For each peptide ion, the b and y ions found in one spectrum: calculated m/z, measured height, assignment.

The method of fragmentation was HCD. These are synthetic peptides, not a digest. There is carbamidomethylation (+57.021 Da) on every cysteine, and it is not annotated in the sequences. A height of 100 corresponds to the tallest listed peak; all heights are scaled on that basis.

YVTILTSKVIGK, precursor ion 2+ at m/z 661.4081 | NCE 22
147.11	8	y1
204.13	24	y2
263.14	36	b2
317.22	13	y3
364.19	24	b3
416.29	6	y4
423.28	4	y8++
477.27	16	b4
479.82	5	y9++
530.34	100	y10++
544.38	4	y5
579.88	14	y11++
590.35	10	b5
631.41	15	y6
691.40	4	b6
732.46	49	y7
845.55	54	y8
906.53	2	b8
958.63	18	y9
1005.60	8	b9
1059.68	52	y10
1118.68	20	b10
1175.70	4	b11

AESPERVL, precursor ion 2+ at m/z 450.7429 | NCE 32
132.10	11	y1
201.09	54	b2
231.17	1	y2
288.12	7	b3
307.19	65	y5++
350.70	9	y6++
387.27	12	y3
516.31	24	y4
613.37	85	y5
700.40	100	y6
829.44	4	y7

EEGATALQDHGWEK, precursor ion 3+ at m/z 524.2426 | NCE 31
147.11	48	y1
259.09	14	b2
276.16	11	y2
328.66	6	y5++
450.20	18	y7++
462.23	8	y3
506.75	78	y8++
519.26	20	y4
542.26	80	y9++
592.79	100	y10++
628.31	17	y11++
656.32	30	y5
656.82	62	y12++
721.34	9	y13++
771.34	30	y6
899.40	36	y7
1012.48	31	y8
1083.52	10	y9
1184.57	5	y10

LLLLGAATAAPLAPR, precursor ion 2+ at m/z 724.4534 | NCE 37
175.12	3	y1
227.18	95	b2
272.17	11	y2
340.26	24	b3
343.21	5	y3
553.35	31	y5
581.40	1	b6
624.38	22	y6
695.42	26	y7
796.47	41	y8
867.50	41	y9
938.54	21	y10
995.56	100	y11
1108.65	36	y12
1221.73	10	y13

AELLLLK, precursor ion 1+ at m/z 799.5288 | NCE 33
147.11	10	y1
201.09	24	b2
260.20	19	y2
314.17	100	b3
373.28	25	y3
427.26	81	b4
486.36	12	y4
540.34	35	b5
599.45	10	y5
653.42	5	b6

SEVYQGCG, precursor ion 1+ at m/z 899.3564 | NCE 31
217.08	78	b2
236.07	27	y2
293.09	9	y3
316.15	100	b3
421.15	24	y4
479.21	15	b4
584.21	19	y5
664.29	8	b6

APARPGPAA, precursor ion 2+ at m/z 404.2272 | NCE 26
169.10	8	b2
240.13	1	b3
258.14	3	y3
275.66	1	b6++
324.18	32	b7++
359.70	17	b8++
368.71	100	y8++
396.24	8	b4
412.22	10	y5
550.31	14	b6
568.32	5	y6
639.36	39	y7
647.36	4	b7
718.40	4	b8
736.41	17	y8